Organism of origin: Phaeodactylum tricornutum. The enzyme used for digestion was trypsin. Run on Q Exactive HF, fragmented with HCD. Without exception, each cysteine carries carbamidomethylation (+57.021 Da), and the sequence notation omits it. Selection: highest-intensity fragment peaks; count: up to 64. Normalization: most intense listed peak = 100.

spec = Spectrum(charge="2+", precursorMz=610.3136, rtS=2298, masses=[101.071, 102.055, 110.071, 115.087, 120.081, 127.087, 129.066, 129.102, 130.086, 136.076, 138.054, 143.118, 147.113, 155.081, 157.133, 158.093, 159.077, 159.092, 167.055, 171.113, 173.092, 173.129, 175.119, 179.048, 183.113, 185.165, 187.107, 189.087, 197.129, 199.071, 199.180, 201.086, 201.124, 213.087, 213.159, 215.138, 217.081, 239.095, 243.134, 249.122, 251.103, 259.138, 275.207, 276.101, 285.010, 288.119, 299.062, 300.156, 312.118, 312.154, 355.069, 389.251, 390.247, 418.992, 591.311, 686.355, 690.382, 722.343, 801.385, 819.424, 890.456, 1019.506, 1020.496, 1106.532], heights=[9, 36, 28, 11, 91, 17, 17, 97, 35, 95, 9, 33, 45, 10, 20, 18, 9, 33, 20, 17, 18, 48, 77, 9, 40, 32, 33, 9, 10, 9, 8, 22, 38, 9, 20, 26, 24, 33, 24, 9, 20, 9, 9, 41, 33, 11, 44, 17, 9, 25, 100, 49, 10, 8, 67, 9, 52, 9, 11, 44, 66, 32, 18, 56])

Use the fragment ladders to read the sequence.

The neutral mass is 1218.613 Da for the 2+ precursor at m/z 610.3136.

With water plus a proton (19.018) as the starting point, the y ladder from the C-terminus reads:
y1 175.119: +156.101 = R
y3 389.251: +214.132 = a gap, perhaps L/I + T
y5 591.311: +202.060 = a gap, perhaps A + M, or D + S
y6 690.382: +99.071 = V
y7 819.424: +129.042 = E
y8 890.456: +71.032 = A
y9 1019.506: +129.050 = E
y10 1106.532: +87.026 = S
Last y ion to whole peptide (MH+): 113.09 = L/I

Together the steps give LSEAEV[202.060][214.132]R, with each open stretch written as its mass. I and L are not distinguished.

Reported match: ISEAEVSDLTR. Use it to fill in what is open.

Gap 202.060 -> SD (202.059)
Gap 214.132 -> LT (214.132)
Calculated mass 1218.609 Da; observed 1218.613 Da.

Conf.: almost certain, 99%
Peak assignments: {"102.055": "Imm-E", "158.093": "y1-NH3", "173.129": "a2", "175.119": "y1", "183.113": "b2-H2O", "201.124": "b2", "259.138": "y2-NH3", "288.119": "internal-SEA", "300.156": "internal-AEV", "312.154": "b3-H2O", "389.251": "y3", "591.311": "y5", "690.382": "y6", "819.424": "y7", "890.456": "y8", "1019.506": "y9", "1106.532": "y10"}